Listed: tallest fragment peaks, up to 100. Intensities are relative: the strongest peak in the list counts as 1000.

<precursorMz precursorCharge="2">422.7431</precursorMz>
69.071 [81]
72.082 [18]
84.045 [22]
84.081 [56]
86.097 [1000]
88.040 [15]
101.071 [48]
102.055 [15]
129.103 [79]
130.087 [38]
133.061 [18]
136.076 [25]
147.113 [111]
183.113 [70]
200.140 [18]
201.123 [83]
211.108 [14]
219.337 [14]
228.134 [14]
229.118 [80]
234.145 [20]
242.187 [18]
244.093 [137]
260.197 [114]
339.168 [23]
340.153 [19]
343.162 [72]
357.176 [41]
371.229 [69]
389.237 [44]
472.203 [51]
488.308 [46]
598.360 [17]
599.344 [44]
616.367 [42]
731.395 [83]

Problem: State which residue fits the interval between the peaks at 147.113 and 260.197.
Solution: Gap: 113.084 | Match: leucine or isoleucine (L/I) | Residue mass: 113.084

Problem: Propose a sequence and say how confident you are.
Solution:
1. IN(deam)QDIIK - 0.99

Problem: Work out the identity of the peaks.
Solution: 86.097 immonium L/I; 244.093 int. N(deam)Q; 260.197 y2; 147.113 y1; 201.123 a2; 731.395 y6; 229.118 b2; 129.103 y1-18; 84.081 immonium K-17; 472.203 b4; 101.071 immonium Q; 488.308 y4; 599.344 y5-17; 616.367 y5; 357.176 b3; 130.087 y1-17; 339.168 b3-18; 84.045 immonium Q-17; 340.153 b3-17; 242.187 y2-18; 598.360 y5-18; 88.040 immonium D; 211.108 b2-18

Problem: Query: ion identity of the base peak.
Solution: m/z 86.097 is identified as immonium L/I, representing the immonium ion of leucine or isoleucine.

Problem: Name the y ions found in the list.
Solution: y1, y2, y4, y5 and y6.